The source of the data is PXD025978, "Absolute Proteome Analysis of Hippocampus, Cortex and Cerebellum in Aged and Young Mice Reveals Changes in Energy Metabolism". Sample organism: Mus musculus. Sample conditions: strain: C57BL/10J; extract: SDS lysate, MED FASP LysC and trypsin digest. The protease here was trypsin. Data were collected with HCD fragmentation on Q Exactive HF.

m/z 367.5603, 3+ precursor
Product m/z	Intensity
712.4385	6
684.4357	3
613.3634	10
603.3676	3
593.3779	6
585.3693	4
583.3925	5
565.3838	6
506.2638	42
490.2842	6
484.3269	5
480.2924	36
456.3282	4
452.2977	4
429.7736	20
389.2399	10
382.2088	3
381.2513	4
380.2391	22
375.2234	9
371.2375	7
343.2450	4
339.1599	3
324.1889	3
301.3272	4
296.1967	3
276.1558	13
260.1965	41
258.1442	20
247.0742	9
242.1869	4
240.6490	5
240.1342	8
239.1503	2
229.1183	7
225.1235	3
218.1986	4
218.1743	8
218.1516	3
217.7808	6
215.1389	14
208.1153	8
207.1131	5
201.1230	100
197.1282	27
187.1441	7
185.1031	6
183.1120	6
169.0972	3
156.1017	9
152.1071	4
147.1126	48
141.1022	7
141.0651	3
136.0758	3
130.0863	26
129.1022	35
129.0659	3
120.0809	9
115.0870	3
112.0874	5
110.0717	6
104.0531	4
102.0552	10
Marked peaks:
mz,ion
102.06,a1
112.09,imm. R-NH3
129.10,y1-H2O
130.09,y1-NH3
147.11,y1
215.14,a2
225.12,b2-H2O
240.65,b4-H2O(2+)
258.14,y2-H2O
276.16,y2
324.19,b3-H2O
371.24,y6-H2O(2+)
380.24,y6(2+)
389.24,y3
429.77,y7(2+)
480.29,b4-H2O
484.33,RLTI internal
490.28,y4
585.37,y5-H2O
593.38,b5-H2O
603.37,y5
684.44,a6
712.44,b6
Peptide call: ELVRLTIEK (confidence 99%)
PTMs: none | Calculated monoisotopic mass: 1099.6601 Da | Share of listed intensity explained: 43% | Bond coverage: 7 of 8 | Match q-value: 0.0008 | Species: Mus musculus | Neutral mass: 1099.659 Da